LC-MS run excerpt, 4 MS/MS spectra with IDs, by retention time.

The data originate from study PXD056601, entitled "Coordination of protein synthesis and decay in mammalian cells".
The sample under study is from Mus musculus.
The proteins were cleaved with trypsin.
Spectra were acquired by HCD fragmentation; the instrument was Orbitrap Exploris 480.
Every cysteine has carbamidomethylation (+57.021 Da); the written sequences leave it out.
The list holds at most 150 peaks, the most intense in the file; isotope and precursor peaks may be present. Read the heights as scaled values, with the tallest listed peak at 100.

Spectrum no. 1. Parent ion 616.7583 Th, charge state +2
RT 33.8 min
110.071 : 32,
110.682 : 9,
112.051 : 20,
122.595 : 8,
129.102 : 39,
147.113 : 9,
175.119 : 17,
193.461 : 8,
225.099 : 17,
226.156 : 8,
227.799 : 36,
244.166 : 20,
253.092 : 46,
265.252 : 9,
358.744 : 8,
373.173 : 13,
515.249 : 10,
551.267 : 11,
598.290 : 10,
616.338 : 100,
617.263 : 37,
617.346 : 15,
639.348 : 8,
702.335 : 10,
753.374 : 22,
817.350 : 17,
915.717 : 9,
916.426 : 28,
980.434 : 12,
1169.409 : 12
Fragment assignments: y1 +R = 175.12, y6 = 702.34, y7 +D = 817.35, y8 +Y = 980.43, b2 +DH = 253.09, y8-CH4SO = 916.43, a2 = 225.10, immonium H = 110.07
Sequence: DHYDATAM[Oxidation]HR
Match confidence: 90%
Competing matches: none in contention
Explained intensity: 30%
From protein: 26S proteasome non-ATPase regulatory subunit 10 (Psmd10, Q9Z2X2)
Order not fixed by the main ion series: D1-H2, A5-H9

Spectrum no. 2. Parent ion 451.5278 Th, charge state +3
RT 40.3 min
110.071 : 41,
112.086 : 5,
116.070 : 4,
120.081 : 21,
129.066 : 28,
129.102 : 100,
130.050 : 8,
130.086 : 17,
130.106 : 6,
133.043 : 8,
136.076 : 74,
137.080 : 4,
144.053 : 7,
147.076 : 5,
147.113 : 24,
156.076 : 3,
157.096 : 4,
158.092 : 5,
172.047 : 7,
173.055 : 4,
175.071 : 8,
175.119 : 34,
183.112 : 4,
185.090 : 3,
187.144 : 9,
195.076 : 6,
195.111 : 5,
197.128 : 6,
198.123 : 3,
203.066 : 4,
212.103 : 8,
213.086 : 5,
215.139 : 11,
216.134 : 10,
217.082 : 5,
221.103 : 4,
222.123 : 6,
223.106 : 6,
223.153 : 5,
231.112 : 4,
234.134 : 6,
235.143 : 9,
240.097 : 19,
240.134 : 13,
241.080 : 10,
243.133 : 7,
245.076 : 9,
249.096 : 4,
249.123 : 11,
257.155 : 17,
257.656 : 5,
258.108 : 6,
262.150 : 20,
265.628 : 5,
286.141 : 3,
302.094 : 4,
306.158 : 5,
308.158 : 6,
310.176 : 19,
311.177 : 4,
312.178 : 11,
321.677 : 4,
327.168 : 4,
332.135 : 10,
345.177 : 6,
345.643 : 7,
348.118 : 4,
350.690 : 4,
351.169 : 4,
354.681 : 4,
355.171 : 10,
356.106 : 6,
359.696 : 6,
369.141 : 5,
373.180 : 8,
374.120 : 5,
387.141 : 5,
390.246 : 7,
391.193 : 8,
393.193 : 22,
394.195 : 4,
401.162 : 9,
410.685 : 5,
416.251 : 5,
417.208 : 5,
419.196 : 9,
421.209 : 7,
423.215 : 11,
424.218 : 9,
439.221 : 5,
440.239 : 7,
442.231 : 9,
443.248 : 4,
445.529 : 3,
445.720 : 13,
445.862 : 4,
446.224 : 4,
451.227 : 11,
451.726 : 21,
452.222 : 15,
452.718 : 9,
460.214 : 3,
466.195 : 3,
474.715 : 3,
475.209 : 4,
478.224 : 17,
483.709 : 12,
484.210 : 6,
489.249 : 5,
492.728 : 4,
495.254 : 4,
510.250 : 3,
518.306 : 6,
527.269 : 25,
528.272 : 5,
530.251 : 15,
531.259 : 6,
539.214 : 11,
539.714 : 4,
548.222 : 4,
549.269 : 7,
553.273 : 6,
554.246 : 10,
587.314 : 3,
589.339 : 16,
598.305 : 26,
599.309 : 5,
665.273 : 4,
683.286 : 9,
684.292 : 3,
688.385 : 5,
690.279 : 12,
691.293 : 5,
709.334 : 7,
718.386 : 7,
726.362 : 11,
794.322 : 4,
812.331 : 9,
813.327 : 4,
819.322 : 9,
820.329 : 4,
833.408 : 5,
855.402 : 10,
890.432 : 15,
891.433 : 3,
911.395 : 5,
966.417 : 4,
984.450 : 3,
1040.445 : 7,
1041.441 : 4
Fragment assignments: y1 +R = 175.12, y2 +M = 306.16, y3 +S = 393.19, y4 +H = 530.25, y4^2 = 265.63, y5 +C = 690.28, y5^2 = 345.64, y6 +E = 819.32, y8^2 +EF = 548.22, y1-NH3 = 158.09, y6-H2O^2 = 401.16, y8-H2O^2 = 539.21, b2-H2O = 240.13, b3-H2O^2 = 185.09, parent-H2O^3 = 445.53, immonium H = 110.07, immonium R-NH3 = 112.09, immonium F = 120.08, immonium C(cam) = 133.04, y3+i = 394.20, parent-H2O^3+i = 445.86, y4+i = 531.26, y8-H2O^2+i = 539.71, y6+i = 820.33
Sequence: EKEFECHSMR
Match confidence: 99%
Competing matches: none in contention
Explained intensity: 18%
From protein: Thyroid hormone receptor interactor 11 (Trip11, B2RY51)
Order not fixed by the main ion series: E1-K2, E3-F4
Probably mixed in: EQLEEQASQHR (3+), giving b2 = 258.11, y2 = 312.18, y4 = 527.27, y5 = 598.31, y6 = 726.36, y7 = 855.40, y8 = 984.45

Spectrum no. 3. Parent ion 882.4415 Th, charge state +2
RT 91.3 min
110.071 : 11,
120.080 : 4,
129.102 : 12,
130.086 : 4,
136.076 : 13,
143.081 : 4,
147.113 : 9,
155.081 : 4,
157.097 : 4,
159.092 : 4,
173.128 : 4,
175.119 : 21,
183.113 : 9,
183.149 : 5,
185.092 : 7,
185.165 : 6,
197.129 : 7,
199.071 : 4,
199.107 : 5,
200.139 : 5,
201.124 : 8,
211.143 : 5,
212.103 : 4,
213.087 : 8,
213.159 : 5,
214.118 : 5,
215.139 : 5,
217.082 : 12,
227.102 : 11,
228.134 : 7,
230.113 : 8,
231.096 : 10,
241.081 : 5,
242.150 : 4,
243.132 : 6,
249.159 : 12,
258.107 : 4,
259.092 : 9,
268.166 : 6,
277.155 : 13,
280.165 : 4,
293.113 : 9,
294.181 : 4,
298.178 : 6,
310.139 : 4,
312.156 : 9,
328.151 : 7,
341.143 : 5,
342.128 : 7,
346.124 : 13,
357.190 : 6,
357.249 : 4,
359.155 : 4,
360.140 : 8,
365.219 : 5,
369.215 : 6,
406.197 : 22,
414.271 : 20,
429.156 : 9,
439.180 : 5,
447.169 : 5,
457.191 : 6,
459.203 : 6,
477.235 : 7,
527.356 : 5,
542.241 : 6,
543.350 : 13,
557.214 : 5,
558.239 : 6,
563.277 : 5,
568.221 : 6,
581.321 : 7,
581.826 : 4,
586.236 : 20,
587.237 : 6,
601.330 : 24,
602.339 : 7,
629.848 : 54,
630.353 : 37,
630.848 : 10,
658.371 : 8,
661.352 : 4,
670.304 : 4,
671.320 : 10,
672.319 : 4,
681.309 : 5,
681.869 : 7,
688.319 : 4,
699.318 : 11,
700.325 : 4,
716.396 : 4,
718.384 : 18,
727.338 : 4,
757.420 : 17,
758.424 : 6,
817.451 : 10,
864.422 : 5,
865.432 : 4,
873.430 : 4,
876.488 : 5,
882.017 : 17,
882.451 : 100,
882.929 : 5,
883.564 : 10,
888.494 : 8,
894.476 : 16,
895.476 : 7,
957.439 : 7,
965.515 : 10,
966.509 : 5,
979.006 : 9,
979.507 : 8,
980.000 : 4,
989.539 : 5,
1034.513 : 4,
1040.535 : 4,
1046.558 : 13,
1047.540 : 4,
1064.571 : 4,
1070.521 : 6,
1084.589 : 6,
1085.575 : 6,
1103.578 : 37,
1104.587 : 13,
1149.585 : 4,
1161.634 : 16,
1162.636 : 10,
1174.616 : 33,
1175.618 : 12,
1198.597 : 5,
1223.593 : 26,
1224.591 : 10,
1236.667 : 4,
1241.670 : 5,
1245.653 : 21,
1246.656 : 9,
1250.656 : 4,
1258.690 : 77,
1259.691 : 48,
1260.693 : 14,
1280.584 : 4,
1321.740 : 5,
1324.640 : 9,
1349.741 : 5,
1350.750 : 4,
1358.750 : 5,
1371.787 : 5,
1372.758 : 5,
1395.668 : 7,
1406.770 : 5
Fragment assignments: y1 +R = 175.12, y5 = 563.28, y11 = 1223.59, y12 +T = 1324.64, y13 +A = 1395.67, b2 +SP = 185.09, b3 +L = 298.18, b4 +A = 369.22, b3-H2O = 280.17, a2 = 157.10, parent-H2O^2 = 873.43, immonium F = 120.08, y11+i = 1224.59
Sequence: SPLAATPTFVTDSETAR
Match confidence: 90%
Competing matches: none in contention
Explained intensity: 8%
From protein: Nuclear receptor subfamily 2 group C member 1 (Nr2c1, Q505F1)
Order not fixed by the main ion series: S1-P2, P7-D12, S13-A16

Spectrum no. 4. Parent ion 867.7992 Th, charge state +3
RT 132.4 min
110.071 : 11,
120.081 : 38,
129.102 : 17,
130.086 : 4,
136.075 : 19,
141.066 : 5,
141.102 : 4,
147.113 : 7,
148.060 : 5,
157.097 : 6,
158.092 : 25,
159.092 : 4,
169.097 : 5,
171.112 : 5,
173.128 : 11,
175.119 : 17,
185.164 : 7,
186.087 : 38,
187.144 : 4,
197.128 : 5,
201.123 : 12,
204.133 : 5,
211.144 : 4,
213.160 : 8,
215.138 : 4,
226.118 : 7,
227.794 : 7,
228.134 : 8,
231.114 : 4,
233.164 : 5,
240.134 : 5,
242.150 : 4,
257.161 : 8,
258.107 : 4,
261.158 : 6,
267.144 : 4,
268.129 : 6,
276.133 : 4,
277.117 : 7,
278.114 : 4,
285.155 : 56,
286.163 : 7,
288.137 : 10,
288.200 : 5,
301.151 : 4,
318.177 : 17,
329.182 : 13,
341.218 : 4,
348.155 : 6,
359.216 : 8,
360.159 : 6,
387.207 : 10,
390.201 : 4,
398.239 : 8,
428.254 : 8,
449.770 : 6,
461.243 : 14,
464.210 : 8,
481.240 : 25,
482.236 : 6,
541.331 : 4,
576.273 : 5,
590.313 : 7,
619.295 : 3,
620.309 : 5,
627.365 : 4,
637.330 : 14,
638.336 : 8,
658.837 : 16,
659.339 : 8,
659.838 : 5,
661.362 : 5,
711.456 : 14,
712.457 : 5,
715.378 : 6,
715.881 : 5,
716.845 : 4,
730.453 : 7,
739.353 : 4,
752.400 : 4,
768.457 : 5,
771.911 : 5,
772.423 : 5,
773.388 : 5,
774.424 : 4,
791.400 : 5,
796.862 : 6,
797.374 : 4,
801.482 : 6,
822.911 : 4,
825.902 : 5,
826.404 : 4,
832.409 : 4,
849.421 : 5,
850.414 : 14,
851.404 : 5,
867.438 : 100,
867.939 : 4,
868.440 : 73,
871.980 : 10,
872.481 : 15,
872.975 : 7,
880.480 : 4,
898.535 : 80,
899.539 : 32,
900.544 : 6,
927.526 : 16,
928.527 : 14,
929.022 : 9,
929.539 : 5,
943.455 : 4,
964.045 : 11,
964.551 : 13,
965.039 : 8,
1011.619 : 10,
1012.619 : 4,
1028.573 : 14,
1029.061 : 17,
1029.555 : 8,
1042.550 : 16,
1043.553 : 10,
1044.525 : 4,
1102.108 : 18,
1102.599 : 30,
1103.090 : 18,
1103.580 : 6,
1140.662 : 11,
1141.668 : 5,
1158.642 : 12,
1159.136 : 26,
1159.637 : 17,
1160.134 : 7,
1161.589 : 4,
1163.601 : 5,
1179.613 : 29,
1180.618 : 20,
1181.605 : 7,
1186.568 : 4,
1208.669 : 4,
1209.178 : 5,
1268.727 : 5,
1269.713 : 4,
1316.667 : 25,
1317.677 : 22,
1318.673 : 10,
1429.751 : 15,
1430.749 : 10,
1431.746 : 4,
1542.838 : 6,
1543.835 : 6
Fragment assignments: y1 +R = 175.12, y2 +L = 288.20, y6 = 730.45, y7 +A = 801.48, y8 +P = 898.54, y8^2 = 449.77, y9 +L = 1011.62, y10 +E = 1140.66, y11 +Q = 1268.73, b2 +SL = 201.12, b3 +Q = 329.18, b4 +V = 428.25, b5 +L = 541.33, b7 +NL = 768.46, y1-NH3 = 158.09, a2 = 173.13, internal LQV = 341.22, immonium F = 120.08, y8+i = 899.54, y8+2i = 900.54, y9+i = 1012.62, y10+i = 1141.67
Sequence: SLQVLNLSGNCFQELPASLLELR
Match confidence: 90%
Competing matches: none in contention
Explained intensity: 19%
From protein: Leucine-rich repeat-containing protein 58 (Lrrc58, Q3UGP9)
Order not fixed by the main ion series: S1-L2, N6-L7, S8-F12, S18-E21
Probably mixed in: NAVLFEAISLIIHHDSEPNLLVR (3+), giving b2 = 186.09, b3 = 285.16, b4 = 398.24, y8 = 927.53, y9 = 1042.55, y10 = 1179.61, y11 = 1316.67, y12 = 1429.75, y13 = 1542.84